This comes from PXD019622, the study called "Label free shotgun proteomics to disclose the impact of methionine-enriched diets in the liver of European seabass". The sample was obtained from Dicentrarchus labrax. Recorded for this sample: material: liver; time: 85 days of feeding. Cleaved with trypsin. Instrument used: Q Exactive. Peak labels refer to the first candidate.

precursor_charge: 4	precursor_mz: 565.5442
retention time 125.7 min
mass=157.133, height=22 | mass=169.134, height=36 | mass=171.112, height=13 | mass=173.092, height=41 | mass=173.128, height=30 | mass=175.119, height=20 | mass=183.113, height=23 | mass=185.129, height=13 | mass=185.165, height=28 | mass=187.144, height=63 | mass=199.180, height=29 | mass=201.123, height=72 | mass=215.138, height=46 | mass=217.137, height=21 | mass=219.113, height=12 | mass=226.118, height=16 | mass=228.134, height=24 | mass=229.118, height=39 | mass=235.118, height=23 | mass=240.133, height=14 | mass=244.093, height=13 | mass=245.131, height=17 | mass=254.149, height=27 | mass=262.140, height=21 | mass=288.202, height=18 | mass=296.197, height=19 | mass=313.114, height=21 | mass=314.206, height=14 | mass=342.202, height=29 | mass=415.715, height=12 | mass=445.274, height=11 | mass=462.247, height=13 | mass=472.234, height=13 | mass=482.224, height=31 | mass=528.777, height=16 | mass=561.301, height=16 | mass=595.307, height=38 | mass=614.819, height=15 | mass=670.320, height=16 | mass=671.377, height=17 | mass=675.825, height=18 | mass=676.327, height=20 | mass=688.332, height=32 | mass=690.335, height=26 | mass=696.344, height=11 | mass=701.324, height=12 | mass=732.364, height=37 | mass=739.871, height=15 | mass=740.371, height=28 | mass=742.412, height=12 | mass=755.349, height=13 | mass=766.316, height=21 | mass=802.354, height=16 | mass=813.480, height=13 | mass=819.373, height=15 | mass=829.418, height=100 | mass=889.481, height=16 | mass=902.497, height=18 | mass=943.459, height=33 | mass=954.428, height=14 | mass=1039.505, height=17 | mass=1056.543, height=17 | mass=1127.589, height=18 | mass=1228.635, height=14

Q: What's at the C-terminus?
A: K, that is, lysine.

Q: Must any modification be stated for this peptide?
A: No, none.

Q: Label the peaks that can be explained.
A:
y2	262.140
y4	482.224
y5	595.307
y6	732.364
y7	829.418
y8	943.459
y8++	472.234
y9	1056.543
y9++	528.777
y10	1127.589
y11	1228.635
y11++	614.819
b2	245.131
b6	688.332
b7	819.373
b6-H2O	670.320
b7-NH3	802.354
a2	217.137
LVT-H2O internal	296.197
LVT internal	314.206
LNPH internal	462.247

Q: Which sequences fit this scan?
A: LMNESLMLVTALNPHIGYDK (prob. 0.99)